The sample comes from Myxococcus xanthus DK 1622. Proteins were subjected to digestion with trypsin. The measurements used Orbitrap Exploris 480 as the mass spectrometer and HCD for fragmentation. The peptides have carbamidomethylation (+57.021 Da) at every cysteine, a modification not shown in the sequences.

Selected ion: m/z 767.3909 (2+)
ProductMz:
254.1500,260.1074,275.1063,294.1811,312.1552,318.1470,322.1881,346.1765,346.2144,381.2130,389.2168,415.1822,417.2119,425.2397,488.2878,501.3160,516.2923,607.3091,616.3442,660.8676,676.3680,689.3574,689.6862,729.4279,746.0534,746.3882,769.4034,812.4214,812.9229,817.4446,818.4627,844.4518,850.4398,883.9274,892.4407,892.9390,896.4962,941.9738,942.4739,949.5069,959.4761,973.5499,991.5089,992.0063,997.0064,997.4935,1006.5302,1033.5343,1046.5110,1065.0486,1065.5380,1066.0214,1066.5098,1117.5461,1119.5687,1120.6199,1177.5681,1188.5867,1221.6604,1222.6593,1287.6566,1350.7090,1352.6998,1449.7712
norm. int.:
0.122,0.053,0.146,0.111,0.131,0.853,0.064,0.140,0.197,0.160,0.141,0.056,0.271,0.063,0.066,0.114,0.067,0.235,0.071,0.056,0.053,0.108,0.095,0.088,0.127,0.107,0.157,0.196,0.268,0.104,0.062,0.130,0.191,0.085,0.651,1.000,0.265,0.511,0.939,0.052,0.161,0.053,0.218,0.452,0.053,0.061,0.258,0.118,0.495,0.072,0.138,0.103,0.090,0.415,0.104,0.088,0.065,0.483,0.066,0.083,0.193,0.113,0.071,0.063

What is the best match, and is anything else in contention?
#1 VFVAASDDLDAALAR (90%)

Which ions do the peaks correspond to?
501.3160: y(5) | 616.3442: y(6) | 729.4279: y(7) | 844.4518: y(8) | 959.4761: y(9) | 1046.5110: y(10) | 1117.5461: y(11) | 1188.5867: y(12) | 1287.6566: y(13) | 346.2144: b(3) | 488.2878: b(5)